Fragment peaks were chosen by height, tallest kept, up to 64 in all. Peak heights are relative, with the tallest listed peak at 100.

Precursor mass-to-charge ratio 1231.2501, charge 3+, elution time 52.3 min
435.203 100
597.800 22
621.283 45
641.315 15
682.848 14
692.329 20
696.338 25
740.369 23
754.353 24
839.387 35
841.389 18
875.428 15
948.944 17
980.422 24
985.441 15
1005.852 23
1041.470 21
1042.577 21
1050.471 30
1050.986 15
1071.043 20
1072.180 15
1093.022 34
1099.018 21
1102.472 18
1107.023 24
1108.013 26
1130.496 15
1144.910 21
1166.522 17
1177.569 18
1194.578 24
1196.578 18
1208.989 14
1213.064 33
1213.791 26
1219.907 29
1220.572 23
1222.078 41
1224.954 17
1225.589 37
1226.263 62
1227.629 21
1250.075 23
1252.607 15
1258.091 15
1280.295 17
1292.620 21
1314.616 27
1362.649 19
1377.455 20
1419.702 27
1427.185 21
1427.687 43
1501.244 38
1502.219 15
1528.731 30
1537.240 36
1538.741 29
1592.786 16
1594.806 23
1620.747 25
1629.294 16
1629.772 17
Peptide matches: {"ATERVLSWDSFNTGDC[Carbamidomethyl]FILDLGQNIFAWC[Carbamidomethyl]GAK": "strong, 90%"}
Chemical formula: C165H243N43O50S2 | Theoretical neutral mass: 3690.7235 Da | Error: +1.3 ppm | Bond coverage: 10 of 31 | Precursor neutral mass: 3690.728 Da | Residues whose order the peaks leave open: A1-F11, N12-T13, G14-I18, L21-G22, Q23-I25, C29-K32
Interpreted peaks: y4+ = 435.203; y10++ = 597.800; y5+ = 621.283; y12++ = 682.848; y6+ = 692.329; y13++ = 740.369; b13++ = 754.353; y7+ = 839.387; b17-NH3++ = 985.441; b18-H2O++ = 1041.470; b18++ = 1050.471; y19++ = 1093.022; b19++ = 1107.023; y10-NH3+ = 1177.569; y10+ = 1194.578; prec-NH3+++ = 1225.589; b11+ = 1292.620; b25++ = 1427.185; b25++ 13C = 1427.687; y14+ = 1592.786; b28-NH3++ = 1620.747; b28++ = 1629.294

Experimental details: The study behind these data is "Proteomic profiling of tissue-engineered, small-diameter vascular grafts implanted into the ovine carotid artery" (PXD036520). Species: Ovis aries. Peptides were generated by digestion with trypsin. The instrument was timsTOF Pro.